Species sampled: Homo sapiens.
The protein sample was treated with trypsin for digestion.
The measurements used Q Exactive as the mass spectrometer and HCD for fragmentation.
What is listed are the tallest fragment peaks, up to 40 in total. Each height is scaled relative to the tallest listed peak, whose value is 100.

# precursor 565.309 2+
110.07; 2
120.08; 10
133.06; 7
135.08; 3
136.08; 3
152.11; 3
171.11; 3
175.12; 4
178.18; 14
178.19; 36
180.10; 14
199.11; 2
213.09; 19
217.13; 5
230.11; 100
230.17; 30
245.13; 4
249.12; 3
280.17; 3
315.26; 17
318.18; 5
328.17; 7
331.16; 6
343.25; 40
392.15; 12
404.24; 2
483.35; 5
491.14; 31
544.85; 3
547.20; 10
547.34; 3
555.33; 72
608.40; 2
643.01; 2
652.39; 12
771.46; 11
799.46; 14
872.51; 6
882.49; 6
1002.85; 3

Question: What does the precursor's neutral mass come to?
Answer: Subtract 1.00728 from the m/z and multiply the result by 2: 1128.603 Da.

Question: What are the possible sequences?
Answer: [+229.1629]-LPDPFTPN (confidence 99%)

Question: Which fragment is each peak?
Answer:
133.06,y1
230.11,y2
331.16,y3
343.25,b1
555.33,b3
652.39,b4
799.46,b5
213.09,y2-NH3
882.49,b6-H2O
315.26,a1
771.46,a5
171.11,int. TP-CO
199.11,int. TP
217.13,int. PF-CO
245.13,int. PF
249.12,int. FT
120.08,imm. F
230.17,cleaved tag

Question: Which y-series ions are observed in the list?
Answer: y1, y2 and y3.